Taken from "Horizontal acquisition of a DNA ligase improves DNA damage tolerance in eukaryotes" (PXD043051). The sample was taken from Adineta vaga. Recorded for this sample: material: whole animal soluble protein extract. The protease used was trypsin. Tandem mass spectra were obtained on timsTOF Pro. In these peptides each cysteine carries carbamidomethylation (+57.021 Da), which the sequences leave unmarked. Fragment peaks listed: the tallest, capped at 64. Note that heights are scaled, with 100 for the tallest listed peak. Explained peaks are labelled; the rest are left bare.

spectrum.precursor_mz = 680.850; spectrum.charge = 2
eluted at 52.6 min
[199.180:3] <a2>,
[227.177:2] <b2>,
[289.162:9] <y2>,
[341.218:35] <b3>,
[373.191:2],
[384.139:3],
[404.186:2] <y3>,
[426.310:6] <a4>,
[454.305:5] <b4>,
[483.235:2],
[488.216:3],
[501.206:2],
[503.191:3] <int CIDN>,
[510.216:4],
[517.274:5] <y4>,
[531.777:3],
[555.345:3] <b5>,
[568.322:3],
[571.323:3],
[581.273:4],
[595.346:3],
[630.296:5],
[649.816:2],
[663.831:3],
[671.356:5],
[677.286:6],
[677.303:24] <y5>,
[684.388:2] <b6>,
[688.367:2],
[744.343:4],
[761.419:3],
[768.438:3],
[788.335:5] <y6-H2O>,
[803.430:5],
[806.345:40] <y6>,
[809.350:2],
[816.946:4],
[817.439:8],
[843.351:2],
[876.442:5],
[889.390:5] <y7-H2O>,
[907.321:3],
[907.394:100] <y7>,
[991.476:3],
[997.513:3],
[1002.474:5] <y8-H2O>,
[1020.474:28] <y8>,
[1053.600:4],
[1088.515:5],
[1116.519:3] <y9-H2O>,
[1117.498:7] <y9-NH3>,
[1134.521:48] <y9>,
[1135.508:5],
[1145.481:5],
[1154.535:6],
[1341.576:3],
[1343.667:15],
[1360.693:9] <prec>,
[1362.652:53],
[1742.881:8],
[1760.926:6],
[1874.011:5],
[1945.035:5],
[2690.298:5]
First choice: LLNITECIDNR - secure
Chemical formula: C56H97N17O20S | Monoisotopic mass: 1359.6816 Da | Explained intensity: 61% | Cleavages seen: 8 of 10 | Observed mass: 1359.685 Da